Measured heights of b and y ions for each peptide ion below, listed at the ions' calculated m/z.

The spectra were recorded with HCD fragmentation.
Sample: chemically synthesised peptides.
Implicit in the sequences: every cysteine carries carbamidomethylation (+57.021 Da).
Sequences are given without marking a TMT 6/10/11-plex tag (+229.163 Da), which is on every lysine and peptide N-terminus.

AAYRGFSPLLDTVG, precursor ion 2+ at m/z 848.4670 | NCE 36
175.108: 50 = y2
276.155: 10 = y3
301.207: 40 = b1
372.244: 20 = b2
491.769: 40 = b7^2+
535.308: 10 = b3
540.295: 30 = b8^2+
596.837: 190 = b9^2+
653.379: 150 = b10^2+
691.409: 10 = b4
710.893: 1000 = b11^2+
761.417: 240 = b12^2+
810.951: 50 = b13^2+
895.499: 10 = b6
982.531: 30 = b7
1192.668: 50 = b9
1305.752: 20 = b10
1395.727: 10 = y13
1420.779: 60 = b11
1521.826: 20 = b12

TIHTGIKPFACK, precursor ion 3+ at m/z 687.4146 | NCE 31
331.218: 210 = b1
376.276: 280 = y1
426.236: 60 = y5^2+
444.302: 240 = b2
536.306: 110 = y2
581.361: 120 = b3
605.390: 1000 = b7^2+
607.344: 140 = y3
661.407: 80 = y7^2+
682.409: 220 = b4
689.918: 200 = y8^2+
727.450: 110 = b9^2+
739.430: 90 = b5
740.442: 270 = y9^2+
754.412: 50 = y4
762.969: 70 = b10^2+
808.971: 340 = y10^2+
851.465: 810 = y5
865.513: 230 = y11^2+

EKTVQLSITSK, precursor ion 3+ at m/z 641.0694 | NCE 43
358.739: 100 = b2^2+
359.213: 110 = b1
376.276: 300 = y1
409.263: 390 = b3^2+
458.797: 470 = b4^2+
463.308: 430 = y2
522.826: 1000 = b5^2+
564.355: 650 = y3
579.368: 300 = b6^2+
622.884: 280 = b7^2+
677.440: 180 = y4
679.426: 20 = b8^2+
716.471: 60 = b2
764.472: 300 = y5
781.998: 20 = y10^2+
817.518: 70 = b3
877.556: 110 = y6
916.587: 70 = b4
1005.614: 60 = y7
1044.645: 90 = b5
1104.683: 20 = y8
1157.729: 20 = b6
1205.730: 20 = y9
1244.761: 30 = b7

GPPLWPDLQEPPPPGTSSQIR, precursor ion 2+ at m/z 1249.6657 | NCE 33
175.119: 90 = y1
287.192: 190 = b1
384.244: 140 = b2
503.294: 20 = y4
590.326: 20 = y5
594.381: 530 = b4
780.461: 830 = b5
845.448: 90 = y8
942.500: 150 = y9
992.540: 350 = b7
1039.553: 160 = y10
1105.624: 90 = b8
1106.573: 330 = y20^2+
1136.606: 1000 = y11
1233.683: 90 = b9
1265.648: 80 = y12
1362.725: 350 = b10
1393.707: 30 = y13
1459.778: 50 = b11
1506.791: 150 = y14
1718.871: 170 = y16

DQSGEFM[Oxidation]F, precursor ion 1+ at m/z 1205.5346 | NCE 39
166.086: 10 = y1
313.122: 10 = y2
345.197: 1000 = b1
473.256: 460 = b2
560.288: 310 = b3
617.309: 370 = b4
746.352: 740 = b5
893.420: 180 = b6

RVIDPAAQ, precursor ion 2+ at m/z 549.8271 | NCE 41
147.076: 200 = y1
218.114: 90 = y2
357.229: 1000 = b4^2+
386.203: 30 = y4
386.271: 80 = b1
405.755: 180 = b5^2+
441.274: 120 = b6^2+
476.793: 30 = b7^2+
485.340: 30 = b2
598.424: 70 = b3
713.451: 460 = b4
810.503: 20 = b5
881.541: 60 = b6
952.578: 10 = b7

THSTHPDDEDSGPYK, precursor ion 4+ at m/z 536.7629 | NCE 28
318.700: 930 = y3^2+
347.210: 120 = y4^2+
376.276: 400 = y1
397.211: 20 = b5^2+
417.193: 30 = b9^3+
455.535: 70 = b10^3+
484.546: 60 = b11^3+
503.251: 30 = b7^2+
503.553: 30 = b12^3+
535.904: 30 = b13^3+
539.339: 470 = y2
560.765: 90 = b8^2+
625.286: 90 = b9^2+
636.392: 180 = y3
682.799: 210 = b10^2+
693.413: 20 = y4
726.315: 150 = b11^2+
754.826: 1000 = b12^2+
793.415: 60 = b5

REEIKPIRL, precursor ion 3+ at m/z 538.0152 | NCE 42
132.102: 125 = y1
258.161: 125 = b2^2+
288.203: 250 = y2
322.682: 500 = b3^2+
386.271: 750 = b1
428.303: 500 = y5^2+
484.845: 500 = y6^2+
515.314: 250 = b2
557.853: 1000 = b5^2+
606.379: 125 = b6^2+
613.887: 250 = y8^2+
644.357: 375 = b3
757.441: 250 = b4

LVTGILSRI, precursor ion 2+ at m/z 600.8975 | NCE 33
343.254: 40 = b1
442.323: 20 = b2
535.350: 50 = b8^2+
600.392: 70 = b4
601.403: 1000 = y5
713.476: 20 = b5
759.472: 10 = y7
858.541: 20 = y8

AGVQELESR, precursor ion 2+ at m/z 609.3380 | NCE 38
175.119: 310 = y1
262.151: 1000 = y2
301.207: 200 = b1
358.229: 130 = b2
391.194: 40 = y3
457.297: 250 = b3
504.278: 220 = y4
585.356: 250 = b4
633.320: 40 = y5
714.398: 500 = b5
761.379: 60 = y6
827.482: 180 = b6
860.447: 20 = y7
917.469: 150 = y8
956.525: 220 = b7
1043.557: 70 = b8

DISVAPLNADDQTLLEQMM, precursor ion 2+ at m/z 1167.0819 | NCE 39
150.058: 100 = y1
281.099: 60 = y2
345.197: 210 = b1
409.157: 10 = y3
458.281: 170 = b2
545.313: 420 = b3
644.382: 510 = b4
715.419: 1000 = b5
812.472: 50 = b6
925.556: 120 = b7
1039.599: 80 = b8
1110.636: 50 = b9
1225.663: 50 = b10
1340.690: 60 = b11
1468.748: 10 = b12
1569.796: 10 = b13